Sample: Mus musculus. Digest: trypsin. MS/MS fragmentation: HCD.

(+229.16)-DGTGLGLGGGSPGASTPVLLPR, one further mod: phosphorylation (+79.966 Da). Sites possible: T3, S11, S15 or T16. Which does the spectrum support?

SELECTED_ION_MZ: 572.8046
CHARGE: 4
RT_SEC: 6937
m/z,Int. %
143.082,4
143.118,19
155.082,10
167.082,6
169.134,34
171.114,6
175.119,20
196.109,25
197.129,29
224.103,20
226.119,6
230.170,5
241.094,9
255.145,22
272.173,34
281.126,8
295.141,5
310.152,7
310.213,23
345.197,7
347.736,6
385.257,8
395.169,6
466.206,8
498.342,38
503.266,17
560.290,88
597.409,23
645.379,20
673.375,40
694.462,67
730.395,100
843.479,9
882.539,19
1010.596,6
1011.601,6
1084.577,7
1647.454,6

The evidence from y8 at 882.539 and y10 at 1010.596 fits S11 and not S15. A modification at S11 accounts for y8 at 882.539 and y10 at 1010.596, whereas one at T16 does not. There is a fit between b4 at 560.290, b5 at 673.375 and b6 at 730.395 and S11, and none between b4 at 560.290, b5 at 673.375 and b6 at 730.395 and T3. The site turns out to be S11: (+229.16)-DGTGLGLGGGS(+79.97)PGASTPVLLPR.

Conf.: 98%
What each peak is: {"143.118": "GL-CO internal", "155.082": "PG internal", "169.134": "PV-CO internal", "171.114": "GL internal", "175.119": "y1", "197.129": "PV internal", "226.119": "PGA internal", "230.170": "whole tag", "255.145": "y2-NH3", "272.173": "y2", "310.213": "PVL internal", "345.197": "b1", "347.736": "y6^2+", "385.257": "y3", "498.342": "y4", "503.266": "b3", "560.290": "b4", "597.409": "y5", "645.379": "a5", "673.375": "b5", "694.462": "y6", "730.395": "b6", "843.479": "b7", "882.539": "y8", "1010.596": "y10", "1011.601": "y10 M+1"}